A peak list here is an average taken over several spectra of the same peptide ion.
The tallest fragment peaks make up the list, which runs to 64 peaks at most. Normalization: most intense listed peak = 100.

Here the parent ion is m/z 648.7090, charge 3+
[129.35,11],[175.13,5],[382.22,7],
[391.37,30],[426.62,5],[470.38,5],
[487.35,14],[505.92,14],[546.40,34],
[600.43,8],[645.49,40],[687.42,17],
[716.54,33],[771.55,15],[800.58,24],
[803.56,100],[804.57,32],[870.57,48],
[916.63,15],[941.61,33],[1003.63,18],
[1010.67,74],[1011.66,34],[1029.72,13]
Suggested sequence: RSELLSIAASISAVSAAVAK, fairly confident, 90%
Mods: none
Monoisotopic mass: 1943.1051 Da
Cleavages seen: 7 of 19
Fragment annotation:
803.56: y9
1010.67: b10-H2O
870.57: b8
645.49: y7
1011.66: b10-H2O M+1
546.40: y6
941.61: b9
716.54: y8
804.57: y9 M+1
1003.63: y11
916.63: y10
771.55: a7
505.92: b10-H2O++

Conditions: The sample derives from Zea mays. Fragmentation by HCD. Expect fragment mass errors of up to 0.5 m/z.